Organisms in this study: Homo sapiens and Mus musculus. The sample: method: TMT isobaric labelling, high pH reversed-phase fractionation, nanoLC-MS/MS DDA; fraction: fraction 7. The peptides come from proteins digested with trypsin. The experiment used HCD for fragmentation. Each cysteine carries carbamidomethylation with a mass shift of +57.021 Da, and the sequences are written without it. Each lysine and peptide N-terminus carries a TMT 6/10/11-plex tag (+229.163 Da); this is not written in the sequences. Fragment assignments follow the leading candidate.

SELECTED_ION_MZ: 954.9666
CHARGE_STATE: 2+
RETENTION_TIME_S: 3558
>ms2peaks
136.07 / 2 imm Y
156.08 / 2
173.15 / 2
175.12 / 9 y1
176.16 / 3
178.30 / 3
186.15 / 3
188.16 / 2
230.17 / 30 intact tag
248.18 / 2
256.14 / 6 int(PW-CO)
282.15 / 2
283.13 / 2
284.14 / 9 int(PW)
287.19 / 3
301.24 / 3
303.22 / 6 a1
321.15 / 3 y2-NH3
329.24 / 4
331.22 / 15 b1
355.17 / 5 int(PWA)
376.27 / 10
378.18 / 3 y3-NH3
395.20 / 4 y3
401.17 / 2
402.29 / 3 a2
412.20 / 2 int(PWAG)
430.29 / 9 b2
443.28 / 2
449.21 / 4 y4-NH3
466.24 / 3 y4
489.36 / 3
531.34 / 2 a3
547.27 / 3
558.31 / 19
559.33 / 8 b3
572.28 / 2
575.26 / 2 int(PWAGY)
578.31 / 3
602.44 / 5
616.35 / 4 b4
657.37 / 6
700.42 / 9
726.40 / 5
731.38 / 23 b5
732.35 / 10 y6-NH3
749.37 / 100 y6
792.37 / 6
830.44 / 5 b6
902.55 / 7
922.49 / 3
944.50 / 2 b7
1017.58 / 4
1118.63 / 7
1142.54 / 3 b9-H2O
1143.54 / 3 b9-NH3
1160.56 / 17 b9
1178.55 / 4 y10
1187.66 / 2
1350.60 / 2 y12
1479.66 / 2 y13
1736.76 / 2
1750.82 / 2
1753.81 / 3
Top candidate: TVEGDVNTDPWAGYR
Estimated probability: 99%
PTMs: only the fixed ones | Molecular formula: C81[13C]4H126N21[15N]O28 | Precursor mass error: -1.6 ppm | Share of listed intensity explained: 69% | Source protein: Methionine aminopeptidase 1 (Metap1, Q8BP48) | Residues: 68-82 | Organism: Mus musculus | Precursor neutral mass: 1907.919 Da | Termini: one end was not made by the enzyme | Order not shown by the fragments: T8-D9, P10-W11, G13-Y14